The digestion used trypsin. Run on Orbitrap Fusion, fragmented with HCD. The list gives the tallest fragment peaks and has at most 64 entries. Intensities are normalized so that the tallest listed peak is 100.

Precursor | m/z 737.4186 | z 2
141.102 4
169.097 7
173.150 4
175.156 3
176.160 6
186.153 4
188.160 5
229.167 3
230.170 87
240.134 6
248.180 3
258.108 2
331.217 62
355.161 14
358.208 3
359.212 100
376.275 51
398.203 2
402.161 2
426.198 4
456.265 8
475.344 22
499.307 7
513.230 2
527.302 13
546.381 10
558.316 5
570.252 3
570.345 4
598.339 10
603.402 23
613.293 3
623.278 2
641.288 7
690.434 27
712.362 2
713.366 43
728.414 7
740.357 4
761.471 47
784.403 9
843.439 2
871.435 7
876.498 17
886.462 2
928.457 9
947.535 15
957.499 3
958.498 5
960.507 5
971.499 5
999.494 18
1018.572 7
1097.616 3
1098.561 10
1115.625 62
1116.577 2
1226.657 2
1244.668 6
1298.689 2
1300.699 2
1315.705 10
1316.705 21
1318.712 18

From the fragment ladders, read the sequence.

The uncharged mass of the precursor at m/z 737.4186 (2+) is 1472.823 Da.

y ladder, read from the C-terminal end, beginning with water plus a proton (19.018):
y1 376.275: +357.257 = K(+229.16)
y2 475.344: +99.069 = V
y3 546.381: +71.037 = A
y4 603.402: +57.021 = G
y5 690.434: +87.032 = S
y6 761.471: +71.037 = A
y7 876.498: +115.027 = D
y8 947.535: +71.037 = A
y9 1018.572: +71.037 = A
y10 1115.625: +97.053 = P
Final y -> MH+: 358.20 = E with the terminal +229.16

We read the b series from the N-terminus, starting from a proton (1.007):
b1 359.212: +358.205 = E with the terminal +229.16
b2 456.265: +97.053 = P
b3 527.302: +71.037 = A
b4 598.339: +71.037 = A
b5 713.366: +115.027 = D
b6 784.403: +71.037 = A
b7 871.435: +87.032 = S
b8 928.457: +57.022 = G
b9 999.494: +71.037 = A
b10 1098.561: +99.067 = V
Final b -> MH+ less water: 357.26 = K(+229.16)

Assigned peptide (+229.16)-EPAADASGAVK(+229.16), theoretical mass 1472.824 Da.

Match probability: 99%
Matched peaks:
m/z 141.102: PA-CO internal
m/z 169.097: PA internal
m/z 230.170: whole tag
m/z 240.134: PAA internal
m/z 258.108: AAD internal
m/z 331.217: a1
m/z 355.161: PAAD internal
m/z 359.212: b1
m/z 376.275: y1
m/z 426.198: PAADA internal
m/z 456.265: b2
m/z 475.344: y2
m/z 499.307: a3
m/z 513.230: PAADAS internal
m/z 527.302: b3
m/z 546.381: y3
m/z 558.316: y10²⁺
m/z 570.345: a4
m/z 598.339: b4
m/z 603.402: y4
m/z 690.434: y5
m/z 713.366: b5
m/z 728.414: precursor-H2O²⁺
m/z 761.471: y6
m/z 784.403: b6
m/z 843.439: a7
m/z 871.435: b7
m/z 876.498: y7
m/z 928.457: b8
m/z 947.535: y8
m/z 971.499: a9
m/z 999.494: b9
m/z 1018.572: y9
m/z 1097.616: y10-H2O
m/z 1098.561: b10
m/z 1115.625: y10